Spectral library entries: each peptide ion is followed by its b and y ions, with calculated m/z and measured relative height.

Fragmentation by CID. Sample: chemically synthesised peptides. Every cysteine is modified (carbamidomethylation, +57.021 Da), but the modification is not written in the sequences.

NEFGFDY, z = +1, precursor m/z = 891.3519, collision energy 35
297.108 3 "y2+"
391.161 17 "b3+"
444.177 3 "y3+"
448.183 13 "b4+"
501.198 4 "y4+"
595.251 46 "b5+"
648.266 100 "y5+"
710.278 79 "b6+"
777.309 8 "y6+"

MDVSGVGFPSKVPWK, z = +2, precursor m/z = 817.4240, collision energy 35
247.075 4 "b2+"
333.192 2 "y2+"
346.143 5 "b3+"
421.250 2 "y7++"
430.245 8 "y3+"
433.175 3 "b4+"
490.197 7 "b5+"
523.295 3 "y9++"
529.313 5 "y4+"
553.271 3 "b11++"
572.829 4 "y10++"
589.265 18 "b6+"
601.340 9 "y11++"
602.805 3 "b12++"
644.856 15 "y12++"
646.286 6 "b7+"
651.332 2 "b13++"
657.408 8 "y5+"
694.390 62 "y13++"
744.440 10 "y6+"
751.904 8 "y14++"
793.355 24 "b8+"
841.493 100 "y7+"
890.408 3 "b9+"
977.440 5 "b10+"
988.561 23 "y8+"
1045.583 97 "y9+"
1144.651 15 "y10+"
1201.673 22 "y11+"
1288.705 14 "y12+"
1387.773 1 "y13+"
1487.735 3 "b14+"

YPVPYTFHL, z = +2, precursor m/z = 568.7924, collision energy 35
261.123 22 "b2+"
269.161 3 "y2+"
360.192 30 "b3+"
389.200 11 "y6++"
416.229 2 "y3+"
438.734 21 "y7++"
487.261 10 "y8++"
503.245 23 "b8++"
517.277 2 "y4+"
680.340 3 "y5+"
777.393 100 "y6+"
868.424 6 "b7+"
876.461 17 "y7+"
973.514 2 "y8+"
1005.483 1 "b8+"